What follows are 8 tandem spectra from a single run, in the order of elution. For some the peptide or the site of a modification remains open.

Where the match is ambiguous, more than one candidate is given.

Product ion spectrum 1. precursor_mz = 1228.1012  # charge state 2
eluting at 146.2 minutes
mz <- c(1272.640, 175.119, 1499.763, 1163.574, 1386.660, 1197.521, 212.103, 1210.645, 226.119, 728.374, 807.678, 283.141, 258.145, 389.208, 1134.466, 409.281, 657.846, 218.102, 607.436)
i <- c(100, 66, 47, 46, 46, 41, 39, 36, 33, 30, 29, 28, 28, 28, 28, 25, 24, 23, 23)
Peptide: SGLYGTGTAM[Oxidation]LNPANYVVYGYAR with an M+1 precursor
Estimated confidence: 0.90
Runners-up: none close
Mods: oxidation on M10
Intensity explained: 47%
Source protein: Subtilase-like serine protease (VLE, A9ZNH0)
What each peak is:
m/z 175.119: y1
m/z 212.103: int NP
m/z 258.145: b3
m/z 283.141: int NPA
m/z 728.374: y6
m/z 1272.640: y11
m/z 1499.763: y13

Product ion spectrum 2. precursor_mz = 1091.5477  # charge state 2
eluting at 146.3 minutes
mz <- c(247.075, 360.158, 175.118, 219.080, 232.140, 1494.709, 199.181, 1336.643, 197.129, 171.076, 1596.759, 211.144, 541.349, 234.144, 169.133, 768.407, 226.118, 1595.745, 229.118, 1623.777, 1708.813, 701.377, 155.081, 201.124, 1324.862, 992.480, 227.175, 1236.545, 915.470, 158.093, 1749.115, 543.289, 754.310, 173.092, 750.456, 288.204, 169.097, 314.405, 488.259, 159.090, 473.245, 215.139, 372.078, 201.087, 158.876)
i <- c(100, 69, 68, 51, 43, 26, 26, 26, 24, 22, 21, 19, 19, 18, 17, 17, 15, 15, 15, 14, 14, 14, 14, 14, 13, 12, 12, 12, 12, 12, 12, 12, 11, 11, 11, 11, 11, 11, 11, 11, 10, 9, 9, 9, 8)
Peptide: DMLILTSATGGEYQC[Carbamidomethyl]PLVGR with an M+1 precursor
Estimated confidence: 0.99
Runners-up: none close
Mods: carbamidomethylation on C15
Intensity explained: 67%
Source protein: Uncharacterized protein (CHLRE_01g025400v5, A0A2K3E6E5)
What each peak is:
m/z 155.081: int AT-H2O
m/z 158.093: y1-NH3
m/z 173.092: int AT
m/z 175.118: y1
m/z 197.129: int LT-H2O
m/z 199.181: int LI-CO
m/z 211.144: int PL
m/z 215.139: int LT
m/z 219.080: a2
m/z 227.175: int LI
m/z 232.140: y2
m/z 247.075: b2
m/z 360.158: b3
m/z 473.245: b4
m/z 541.349: y5
m/z 701.377: y6
m/z 992.480: y8
m/z 1336.643: y12
m/z 1494.709: y14
m/z 1595.745: y15
m/z 1596.759: y15 isotope
m/z 1708.813: y16

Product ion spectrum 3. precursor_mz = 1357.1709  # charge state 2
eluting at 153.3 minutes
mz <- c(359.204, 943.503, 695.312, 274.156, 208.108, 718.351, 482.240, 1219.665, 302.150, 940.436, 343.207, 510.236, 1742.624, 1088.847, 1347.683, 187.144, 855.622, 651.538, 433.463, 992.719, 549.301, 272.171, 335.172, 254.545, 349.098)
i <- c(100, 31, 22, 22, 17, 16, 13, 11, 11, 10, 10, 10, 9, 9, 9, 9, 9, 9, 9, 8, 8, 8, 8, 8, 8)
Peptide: QPGPFQGISTYTTDYIPKPFDPSR with an M+1 precursor
Estimated confidence: 0.55
Runners-up: none close
What each peak is:
m/z 208.108: b2-H2O
m/z 302.150: int GPF
m/z 359.204: y3
m/z 510.236: b5-NH3
m/z 695.312: b7-NH3
m/z 718.351: y6
m/z 943.503: y8
m/z 1219.665: y10
m/z 1347.683: parent-H2O++

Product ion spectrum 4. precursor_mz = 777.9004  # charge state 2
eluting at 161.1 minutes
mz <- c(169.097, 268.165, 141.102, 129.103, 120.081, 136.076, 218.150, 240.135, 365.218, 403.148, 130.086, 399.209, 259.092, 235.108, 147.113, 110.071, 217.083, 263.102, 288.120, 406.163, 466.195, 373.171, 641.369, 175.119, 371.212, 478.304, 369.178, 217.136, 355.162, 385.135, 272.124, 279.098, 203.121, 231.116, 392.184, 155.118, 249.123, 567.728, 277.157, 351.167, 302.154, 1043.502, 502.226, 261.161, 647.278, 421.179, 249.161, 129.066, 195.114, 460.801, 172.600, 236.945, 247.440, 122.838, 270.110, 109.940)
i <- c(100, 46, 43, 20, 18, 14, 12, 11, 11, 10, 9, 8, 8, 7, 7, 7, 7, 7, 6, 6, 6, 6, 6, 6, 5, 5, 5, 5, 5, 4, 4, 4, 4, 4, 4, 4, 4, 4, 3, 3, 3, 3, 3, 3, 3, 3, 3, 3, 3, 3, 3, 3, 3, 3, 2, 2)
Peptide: PAVMIDTADYLFAK
Estimated confidence: 0.99
Runners-up: none close
Mods: none
Intensity explained: 73%
What each peak is:
m/z 120.081: imm F
m/z 129.103: y1-H2O
m/z 130.086: y1-NH3
m/z 136.076: imm Y
m/z 141.102: a2
m/z 147.113: y1
m/z 169.097: b2
m/z 203.121: int VM-CO
m/z 217.083: int DT
m/z 218.150: y2
m/z 231.116: int VM
m/z 249.161: int YL-CO
m/z 261.161: int LF
m/z 268.165: b3
m/z 270.110: int DTA-H2O
m/z 277.157: int YL
m/z 279.098: int DY
m/z 288.120: int DTA
m/z 302.154: int AVM
m/z 365.218: y3
m/z 371.212: a4
m/z 392.184: int DYL
m/z 399.209: b4
m/z 403.148: int DTAD
m/z 478.304: y4
m/z 641.369: y5
m/z 1043.502: y9

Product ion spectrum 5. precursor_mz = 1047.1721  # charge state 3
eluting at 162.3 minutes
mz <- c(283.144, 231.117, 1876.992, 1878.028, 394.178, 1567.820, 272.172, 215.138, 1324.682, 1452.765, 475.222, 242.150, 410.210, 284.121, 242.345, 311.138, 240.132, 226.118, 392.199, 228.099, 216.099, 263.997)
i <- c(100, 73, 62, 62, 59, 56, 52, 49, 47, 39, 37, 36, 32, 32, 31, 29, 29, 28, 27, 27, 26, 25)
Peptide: MVYFVDDM[Oxidation]NMPLVDKYDTQSSIELLR with an M+1 precursor
Estimated confidence: 0.35
Runners-up: MVYFVDDMNM[Oxidation]PLVDKYDTQSSIELLR with an M+1 precursor (0.25)
The fragments leave the site open.
What each peak is (top candidate):
m/z 231.117: b2
m/z 394.178: b3
m/z 410.210: int VYF
m/z 1324.682: y11
m/z 1452.765: y12
m/z 1567.820: y13
m/z 1876.992: y16

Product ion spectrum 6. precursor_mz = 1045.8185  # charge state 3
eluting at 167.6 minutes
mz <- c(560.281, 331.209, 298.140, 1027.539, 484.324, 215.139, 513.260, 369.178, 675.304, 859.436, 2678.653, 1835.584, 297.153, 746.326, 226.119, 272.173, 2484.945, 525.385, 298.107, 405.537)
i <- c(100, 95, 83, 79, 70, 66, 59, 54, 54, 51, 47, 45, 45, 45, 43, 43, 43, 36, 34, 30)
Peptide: GAPAFSEFAYVTDPAEAYDSSVLADNDVGR with an M+1 precursor
Estimated confidence: 0.60
Runners-up: none close
What each peak is:
m/z 226.119: b3
m/z 297.153: b4
m/z 298.140: int PAE
m/z 331.209: y3
m/z 369.178: int PAEA
m/z 560.281: y5
m/z 675.304: y6
m/z 859.436: y8

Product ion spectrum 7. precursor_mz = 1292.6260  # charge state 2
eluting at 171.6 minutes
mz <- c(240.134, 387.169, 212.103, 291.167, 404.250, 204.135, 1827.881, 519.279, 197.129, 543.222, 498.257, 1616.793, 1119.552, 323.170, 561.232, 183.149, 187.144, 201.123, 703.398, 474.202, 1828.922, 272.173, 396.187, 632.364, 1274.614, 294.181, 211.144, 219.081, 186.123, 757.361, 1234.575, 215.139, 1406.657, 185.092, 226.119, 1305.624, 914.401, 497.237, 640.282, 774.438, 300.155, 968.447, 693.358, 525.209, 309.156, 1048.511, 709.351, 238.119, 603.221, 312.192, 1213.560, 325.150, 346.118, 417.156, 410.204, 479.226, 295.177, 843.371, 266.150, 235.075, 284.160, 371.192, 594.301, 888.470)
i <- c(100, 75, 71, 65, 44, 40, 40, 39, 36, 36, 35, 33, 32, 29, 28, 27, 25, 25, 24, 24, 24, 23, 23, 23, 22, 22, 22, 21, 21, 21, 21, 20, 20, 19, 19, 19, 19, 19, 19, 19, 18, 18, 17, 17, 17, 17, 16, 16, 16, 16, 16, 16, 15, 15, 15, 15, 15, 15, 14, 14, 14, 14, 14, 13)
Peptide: PAAM[Oxidation]SSPVPNPLTADAC[Carbamidomethyl]NAALDLSGK
Estimated confidence: 0.99
Runners-up: none close
Mods: oxidation on M4 and carbamidomethylation on C17
Intensity explained: 82%
What each peak is:
m/z 183.149: int PL-CO
m/z 185.092: int SP
m/z 186.123: y2-H2O
m/z 187.144: int LT-CO
m/z 197.129: int PV
m/z 201.123: int LS
m/z 204.135: y2
m/z 211.144: int PL
m/z 212.103: int PN
m/z 215.139: int LT
m/z 219.081: int AM[Oxidation]
m/z 235.075: int M[Oxidation]S
m/z 240.134: b3
m/z 266.150: int SPV-H2O
m/z 284.160: int SPV
m/z 291.167: y3
m/z 294.181: int PVP
m/z 300.155: int ALD
m/z 309.156: int PNP
m/z 312.192: int PLT
m/z 323.170: b4-CH4SO
m/z 346.118: int AC[Carbamidomethyl]N
m/z 371.192: int SSPV
m/z 387.169: b4
m/z 404.250: y4
m/z 410.204: b5-CH4SO
m/z 417.156: int AC[Carbamidomethyl]NA
m/z 474.202: b5
m/z 497.237: b6-CH4SO
m/z 498.257: int PLTAD
m/z 519.279: y5
m/z 543.222: b6-H2O
m/z 561.232: b6
m/z 632.364: y6
m/z 640.282: b7-H2O
m/z 693.358: b8-CH4SO
m/z 703.398: y7
m/z 757.361: b8
m/z 774.438: y8
m/z 888.470: y9
m/z 968.447: b10
m/z 1048.511: y10
m/z 1119.552: y11
m/z 1234.575: y12
m/z 1305.624: y13
m/z 1406.657: y14
m/z 1616.793: y16
m/z 1827.881: y18

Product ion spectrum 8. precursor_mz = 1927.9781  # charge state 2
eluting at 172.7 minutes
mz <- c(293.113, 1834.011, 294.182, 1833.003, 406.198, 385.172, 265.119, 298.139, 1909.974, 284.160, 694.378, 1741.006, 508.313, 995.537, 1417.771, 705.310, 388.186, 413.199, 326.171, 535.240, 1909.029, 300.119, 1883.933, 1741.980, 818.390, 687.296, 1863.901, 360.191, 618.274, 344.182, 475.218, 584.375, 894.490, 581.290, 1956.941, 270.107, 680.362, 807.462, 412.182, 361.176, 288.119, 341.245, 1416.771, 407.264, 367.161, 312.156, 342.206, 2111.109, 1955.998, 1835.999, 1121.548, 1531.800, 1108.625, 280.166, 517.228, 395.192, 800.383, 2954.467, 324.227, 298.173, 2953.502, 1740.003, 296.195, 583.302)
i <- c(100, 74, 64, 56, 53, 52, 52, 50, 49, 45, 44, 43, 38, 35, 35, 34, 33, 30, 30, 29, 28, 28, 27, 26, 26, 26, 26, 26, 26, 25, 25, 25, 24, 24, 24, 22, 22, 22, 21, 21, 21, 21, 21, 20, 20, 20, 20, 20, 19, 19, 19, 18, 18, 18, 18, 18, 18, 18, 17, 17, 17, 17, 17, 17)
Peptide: EYIETSLPAESPVVYGM[Oxidation]HPNAELSLLTSLGETLFK with an M+3 precursor
Estimated confidence: 0.85
Runners-up: none close
Mods: oxidation on M17
Intensity explained: 57%
What each peak is:
m/z 265.119: a2
m/z 270.107: int AES-H2O
m/z 284.160: int SPV
m/z 288.119: int AES
m/z 293.113: b2
m/z 294.182: y2
m/z 296.195: int PVV
m/z 298.139: int PAE
m/z 326.171: int IET-H2O
m/z 344.182: int IET
m/z 385.172: int PAES
m/z 388.186: b3-H2O
m/z 406.198: b3
m/z 407.264: y3
m/z 412.182: int PNAE
m/z 508.313: y4
m/z 517.228: b4-H2O
m/z 535.240: b4
m/z 581.290: int PAESPV
m/z 618.274: b5-H2O
m/z 694.378: y6
m/z 705.310: b6-H2O
m/z 807.462: y7
m/z 818.390: b7-H2O
m/z 894.490: y8
m/z 995.537: y9
m/z 1108.625: y10
m/z 1833.003: y17
m/z 1834.011: y17 isotope

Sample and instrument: This sample is of Chlamydomonas reinhardtii origin. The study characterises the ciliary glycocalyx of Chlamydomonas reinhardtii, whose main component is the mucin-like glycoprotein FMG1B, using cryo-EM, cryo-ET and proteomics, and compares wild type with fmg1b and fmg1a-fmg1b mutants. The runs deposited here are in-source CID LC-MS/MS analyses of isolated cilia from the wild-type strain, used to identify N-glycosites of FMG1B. Experimental condition: strain: M32; genotype: wild type; material: isolated cilia. Proteins were digested with trypsin. Acquisition details: instrument Q Exactive HF, fragmentation HCD.